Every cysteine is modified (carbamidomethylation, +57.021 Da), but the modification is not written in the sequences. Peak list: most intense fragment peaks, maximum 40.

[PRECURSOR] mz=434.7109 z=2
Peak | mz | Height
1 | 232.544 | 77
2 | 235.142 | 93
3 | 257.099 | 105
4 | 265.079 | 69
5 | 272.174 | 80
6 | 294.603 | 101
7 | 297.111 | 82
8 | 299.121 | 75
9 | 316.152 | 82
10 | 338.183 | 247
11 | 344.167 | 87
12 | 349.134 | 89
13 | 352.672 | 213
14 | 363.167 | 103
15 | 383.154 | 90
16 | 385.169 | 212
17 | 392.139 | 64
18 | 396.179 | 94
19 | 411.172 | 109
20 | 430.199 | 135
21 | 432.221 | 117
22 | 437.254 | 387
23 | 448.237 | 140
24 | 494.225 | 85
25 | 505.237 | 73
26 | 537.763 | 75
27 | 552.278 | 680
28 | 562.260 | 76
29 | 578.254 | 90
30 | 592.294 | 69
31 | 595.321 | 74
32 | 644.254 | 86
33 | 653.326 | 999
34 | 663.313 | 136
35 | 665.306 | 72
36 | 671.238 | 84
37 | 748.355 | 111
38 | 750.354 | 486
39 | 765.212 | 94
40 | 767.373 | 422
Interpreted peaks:
* 653.326 = y5+
* 552.278 = y4+
* 767.373 = y6+
* 437.254 = y3+
* 338.183 = y2+
* 316.152 = int(TDV)
Putative peptide: TNTDVYR
Estimated probability: 99%
Elemental formula: C36H57N11O14
Calculated mass: 867.4086 Da
Mass error: -1.6 ppm
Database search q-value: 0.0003
Protein's organism: Flavobacterium johnsoniae
Neutral mass: 867.407 Da

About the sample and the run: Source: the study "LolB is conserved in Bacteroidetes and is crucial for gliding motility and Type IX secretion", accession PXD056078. This sample is of Flavobacterium johnsoniae origin. Proteins were cut into peptides with trypsin. Analysis was carried out on timsTOF Pro.